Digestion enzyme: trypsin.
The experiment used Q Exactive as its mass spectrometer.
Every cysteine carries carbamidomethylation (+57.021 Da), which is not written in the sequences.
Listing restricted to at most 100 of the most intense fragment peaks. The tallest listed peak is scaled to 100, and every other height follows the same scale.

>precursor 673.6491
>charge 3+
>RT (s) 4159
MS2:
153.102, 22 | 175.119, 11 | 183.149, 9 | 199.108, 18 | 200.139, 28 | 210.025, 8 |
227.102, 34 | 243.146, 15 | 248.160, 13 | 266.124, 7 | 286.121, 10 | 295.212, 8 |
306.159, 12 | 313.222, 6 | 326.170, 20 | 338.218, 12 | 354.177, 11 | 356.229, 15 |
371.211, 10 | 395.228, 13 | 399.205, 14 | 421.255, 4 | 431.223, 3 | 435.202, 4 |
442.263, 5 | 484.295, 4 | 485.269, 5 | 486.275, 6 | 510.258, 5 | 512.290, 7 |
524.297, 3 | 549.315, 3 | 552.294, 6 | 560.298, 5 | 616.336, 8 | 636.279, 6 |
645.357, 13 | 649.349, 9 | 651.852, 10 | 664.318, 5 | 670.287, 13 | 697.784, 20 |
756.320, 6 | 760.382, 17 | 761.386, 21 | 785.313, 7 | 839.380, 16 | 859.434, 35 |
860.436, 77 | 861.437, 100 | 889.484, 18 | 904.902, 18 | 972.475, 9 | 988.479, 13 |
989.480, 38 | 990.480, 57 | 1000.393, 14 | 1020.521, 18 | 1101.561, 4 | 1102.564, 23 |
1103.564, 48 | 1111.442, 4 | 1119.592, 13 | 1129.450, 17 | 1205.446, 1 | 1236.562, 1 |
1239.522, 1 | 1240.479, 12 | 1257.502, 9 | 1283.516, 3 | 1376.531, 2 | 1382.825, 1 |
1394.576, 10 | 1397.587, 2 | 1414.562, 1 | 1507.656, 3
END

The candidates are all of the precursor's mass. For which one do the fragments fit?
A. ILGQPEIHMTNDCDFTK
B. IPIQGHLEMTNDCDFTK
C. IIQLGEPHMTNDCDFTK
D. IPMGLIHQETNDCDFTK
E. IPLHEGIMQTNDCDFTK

Choice D, IPMGLIHQETNDCDFTK. Looking at matched b and y ions, we get 6 for A, 7 for B, 6 for C, 15 for D and 7 for E.

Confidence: 99%
Matched peaks: 1103.56 b10-NH3+; 1102.56 b10-H2O+; 697.78 y11++; 904.90 y15++; 1129.45 y9+; 839.38 y14++; 1000.39 y8+; 399.21 b4+; 670.29 y5+; 248.16 y2+; 395.23 y3+; 1240.48 y10-NH3+; 1394.58 y11+; 371.21 a4+; 286.12 internal PMG; 183.15 a2+; 1257.50 y10+; 649.35 internal PMGLIH; 512.29 b5+; 785.31 y6+; 510.26 y4+; 1111.44 y9-H2O+; 421.26 internal GLIH; 484.30 a5+; 1507.66 y12+